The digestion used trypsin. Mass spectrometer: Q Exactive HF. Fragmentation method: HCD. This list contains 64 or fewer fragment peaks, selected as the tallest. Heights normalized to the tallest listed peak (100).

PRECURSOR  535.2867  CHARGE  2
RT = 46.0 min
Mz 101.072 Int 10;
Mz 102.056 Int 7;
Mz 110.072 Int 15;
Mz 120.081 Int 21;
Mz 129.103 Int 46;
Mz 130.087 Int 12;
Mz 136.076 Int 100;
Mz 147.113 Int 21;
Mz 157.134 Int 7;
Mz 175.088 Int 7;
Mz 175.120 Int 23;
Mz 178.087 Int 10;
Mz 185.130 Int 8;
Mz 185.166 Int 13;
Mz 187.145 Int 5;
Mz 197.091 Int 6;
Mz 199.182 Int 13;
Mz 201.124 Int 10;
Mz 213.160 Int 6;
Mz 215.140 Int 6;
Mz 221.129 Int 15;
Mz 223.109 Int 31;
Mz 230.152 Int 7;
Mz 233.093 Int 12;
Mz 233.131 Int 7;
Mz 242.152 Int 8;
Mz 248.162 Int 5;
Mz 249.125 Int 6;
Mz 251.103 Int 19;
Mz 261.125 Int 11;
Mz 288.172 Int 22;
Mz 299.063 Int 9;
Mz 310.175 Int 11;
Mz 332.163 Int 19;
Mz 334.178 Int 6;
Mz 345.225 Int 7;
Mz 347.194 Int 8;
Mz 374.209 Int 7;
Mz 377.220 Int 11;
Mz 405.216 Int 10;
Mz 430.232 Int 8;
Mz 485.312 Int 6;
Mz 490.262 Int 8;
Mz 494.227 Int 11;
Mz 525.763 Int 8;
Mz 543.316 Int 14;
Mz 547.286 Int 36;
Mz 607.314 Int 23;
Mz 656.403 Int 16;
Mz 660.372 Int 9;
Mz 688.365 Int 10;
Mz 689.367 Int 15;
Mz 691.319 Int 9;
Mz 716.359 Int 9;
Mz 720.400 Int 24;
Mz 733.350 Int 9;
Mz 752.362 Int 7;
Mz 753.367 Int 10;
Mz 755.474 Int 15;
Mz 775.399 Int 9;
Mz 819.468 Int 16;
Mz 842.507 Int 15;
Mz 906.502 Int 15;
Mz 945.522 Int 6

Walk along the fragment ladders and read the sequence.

The precursor, m/z 535.2867 with charge state 2+, has neutral mass 1068.559 Da.

We read the y series from the C-terminus, starting from water plus a proton (19.018):
y1 147.113: +128.095 = K
y3 347.194: +200.081 = a gap (could be A + E, or C + P, in either order)
y4 494.227: +147.033 = M(+15.99)
y5 607.314: +113.087 = L/I
y6 720.400: +113.086 = L/I
y7 819.468: +99.068 = V
y8 906.502: +87.034 = S
From the last y ion to the intact peptide (MH+): 163.06 = Y

Putting the steps together: YSVLLM[Oxidation]<gap 200.081>K. This is not a full sequence. Each L may be isoleucine.

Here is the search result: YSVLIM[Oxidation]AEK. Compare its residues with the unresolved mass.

AE weighs 200.080, for the gap of 200.081.
Calculated mass 1068.553 Da; observed 1068.559 Da.

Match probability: 99%
Labelled peaks: Imm-Y (136.076), y1-H2O+ (129.103), a2+ (223.109), y6+ (720.400), y5+ (607.314), y1+ (147.113), b3-H2O+ (332.163), b2+ (251.103), y6-CH4SO+ (656.403), y7+ (819.468), y7-CH4SO+ (755.474), y8+ (906.502), y8-CH4SO+ (842.507), y5-CH4SO+ (543.316), y1-NH3+ (130.087), b2-H2O+ (233.093), y4+ (494.227), y3+ (347.194), y4-CH4SO+ (430.232), Imm-E (102.056), internal-LIM[Oxidation] (374.209)